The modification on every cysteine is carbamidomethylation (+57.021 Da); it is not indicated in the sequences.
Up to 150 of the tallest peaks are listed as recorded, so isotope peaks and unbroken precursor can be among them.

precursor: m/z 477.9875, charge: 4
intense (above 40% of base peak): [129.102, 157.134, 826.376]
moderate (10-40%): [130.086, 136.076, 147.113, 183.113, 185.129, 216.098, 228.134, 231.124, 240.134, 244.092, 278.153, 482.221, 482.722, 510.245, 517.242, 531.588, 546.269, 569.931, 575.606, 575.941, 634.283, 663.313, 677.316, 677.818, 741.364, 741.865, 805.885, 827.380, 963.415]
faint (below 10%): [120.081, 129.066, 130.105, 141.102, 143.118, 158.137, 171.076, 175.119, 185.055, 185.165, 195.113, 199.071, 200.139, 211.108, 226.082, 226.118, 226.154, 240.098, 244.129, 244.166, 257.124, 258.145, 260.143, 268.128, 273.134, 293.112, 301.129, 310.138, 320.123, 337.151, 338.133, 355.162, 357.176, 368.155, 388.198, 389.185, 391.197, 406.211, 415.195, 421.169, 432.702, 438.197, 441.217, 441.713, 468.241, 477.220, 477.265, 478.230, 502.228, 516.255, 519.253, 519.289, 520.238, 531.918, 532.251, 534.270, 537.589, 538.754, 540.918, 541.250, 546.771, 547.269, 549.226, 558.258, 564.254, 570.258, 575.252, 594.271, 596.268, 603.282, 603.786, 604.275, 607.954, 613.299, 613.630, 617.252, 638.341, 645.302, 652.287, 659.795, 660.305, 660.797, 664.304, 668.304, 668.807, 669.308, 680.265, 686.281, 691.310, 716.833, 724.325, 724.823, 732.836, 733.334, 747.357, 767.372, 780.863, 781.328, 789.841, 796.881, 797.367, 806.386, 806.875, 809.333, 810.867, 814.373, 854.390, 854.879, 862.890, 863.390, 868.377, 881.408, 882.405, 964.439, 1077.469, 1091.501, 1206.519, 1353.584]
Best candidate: ALNEKFDKHYEQQMK
Match probability: 99%
Alternative assignments: none close
Formula: C84H129N23O26S; Calculated mass: 1907.9200 Da; Precursor mass error: +0.5 ppm; Matched intensity: 66%; Taxon: Homo sapiens
Peak identities:
- 120.08: Imm-F
- 129.10: y1-H2O
- 130.09: y1-NH3
- 130.11: y1-H2O M+1
- 136.08: Imm-Y
- 147.11: y1
- 157.13: a2
- 158.14: a2 M+1
- 185.13: b2
- 200.14: internal LN-CO
- 216.10: internal NE-CO
- 226.08: internal NE-H2O
- 228.13: internal LN
- 240.13: internal EK-H2O
- 244.09: internal NE
- 244.13: internal DK
- 257.12: internal QQ
- 258.15: internal EK
- 260.14: y2-H2O
- 273.13: internal HY-CO
- 278.15: y2
- 293.11: internal YE
- 301.13: internal HY
- 357.18: internal LNE
- 388.20: y3-H2O
- 389.19: y3-NH3
- 391.20: internal KFD
- 406.21: y3
- 421.17: internal YEQ
- 482.22: y7++
- 482.72: y7++ M+1
- 517.24: y4-NH3
- 519.25: internal NEKF
- 519.29: internal KFDK
- 520.24: internal EKFD
- 534.27: y4
- 537.59: y12+++
- 546.27: y8++
- 546.77: y8++ M+1
- 547.27: y8++ M+2
- 549.23: internal YEQQ
- 575.61: y13+++
- 575.94: y13+++ M+1
- 603.79: y9++
- 613.30: y14+++
- 613.63: y14+++ M+1
- 645.30: y5-H2O
- 663.31: y5
- 668.30: y10-H2O++
- 668.81: y10-NH3++
- 669.31: y10-NH3++ M+1
- 677.32: y10++
- 677.82: y10++ M+1
- 741.36: y11++
- 741.87: y11++ M+1
- 796.88: y12-H2O++
- 797.37: y12-NH3++
- 805.89: y12++
- 806.39: y12++ M+1
- 826.38: y6
- 827.38: y6 M+1
- 854.39: y13-NH3++

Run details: Biological source: Homo sapiens. The sample: clinical group: histologically normal; time: fetal; material: liver; extract: basic reversed-phase peptide fractionation; method: basic reversed-phase fractionation, LTQ Orbitrap Elite; fraction: 30. Spectra were acquired by HCD fragmentation.